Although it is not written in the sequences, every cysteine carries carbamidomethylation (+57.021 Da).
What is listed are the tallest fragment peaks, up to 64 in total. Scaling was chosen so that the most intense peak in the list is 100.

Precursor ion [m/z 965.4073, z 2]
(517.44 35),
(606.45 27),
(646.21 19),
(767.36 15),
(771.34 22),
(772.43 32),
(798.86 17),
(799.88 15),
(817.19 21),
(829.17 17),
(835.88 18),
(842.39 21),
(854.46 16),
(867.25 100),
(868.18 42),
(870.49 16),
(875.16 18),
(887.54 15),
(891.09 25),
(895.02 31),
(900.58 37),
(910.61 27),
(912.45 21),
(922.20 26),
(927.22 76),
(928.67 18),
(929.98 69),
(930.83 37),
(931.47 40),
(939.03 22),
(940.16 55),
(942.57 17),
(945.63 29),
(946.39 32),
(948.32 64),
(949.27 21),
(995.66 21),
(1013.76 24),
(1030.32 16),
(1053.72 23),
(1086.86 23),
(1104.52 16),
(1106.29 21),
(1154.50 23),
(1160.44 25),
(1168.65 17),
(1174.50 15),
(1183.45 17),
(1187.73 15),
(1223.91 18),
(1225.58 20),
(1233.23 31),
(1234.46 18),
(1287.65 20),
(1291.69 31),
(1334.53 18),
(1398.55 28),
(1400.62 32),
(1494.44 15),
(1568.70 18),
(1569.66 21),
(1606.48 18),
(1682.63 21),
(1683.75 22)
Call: TM(ox)ISDSDYTEFENFSK (confidence 60%)
What each peak is: y6 771.34, y7 900.58, b9 1030.32, y13 1568.70, y13 M+1 1569.66

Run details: The sample material stems from Ceratopteris richardii. Protein digestion was performed with trypsin. Run on Orbitrap Fusion. Fragment masses are of low resolution, good to about 0.5 m/z.